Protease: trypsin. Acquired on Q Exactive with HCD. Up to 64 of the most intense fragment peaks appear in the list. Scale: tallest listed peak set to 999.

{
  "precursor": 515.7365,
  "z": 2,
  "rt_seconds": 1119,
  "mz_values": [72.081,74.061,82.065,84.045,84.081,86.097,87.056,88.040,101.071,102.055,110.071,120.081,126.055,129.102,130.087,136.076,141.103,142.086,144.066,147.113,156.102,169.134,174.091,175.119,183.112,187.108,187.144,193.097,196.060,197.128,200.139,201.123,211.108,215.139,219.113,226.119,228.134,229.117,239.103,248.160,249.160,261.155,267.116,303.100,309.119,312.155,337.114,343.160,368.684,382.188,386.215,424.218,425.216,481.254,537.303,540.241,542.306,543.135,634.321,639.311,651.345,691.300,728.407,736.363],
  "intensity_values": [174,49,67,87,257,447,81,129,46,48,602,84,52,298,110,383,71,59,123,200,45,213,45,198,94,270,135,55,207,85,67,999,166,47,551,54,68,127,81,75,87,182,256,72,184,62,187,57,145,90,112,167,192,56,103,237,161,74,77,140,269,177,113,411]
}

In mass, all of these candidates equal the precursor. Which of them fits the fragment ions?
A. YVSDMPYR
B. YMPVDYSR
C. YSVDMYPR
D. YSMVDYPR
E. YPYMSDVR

Option B.

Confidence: almost certain
Peaks accounted for: {"imm V": 72.08, "imm D": 88.04, "imm Y": 136.08, "y1": 175.12, "a2": 267.12, "internal-PVD": 312.16, "y6++": 368.68, "y3": 425.22, "y4": 540.24, "y5": 639.31, "y6": 736.36}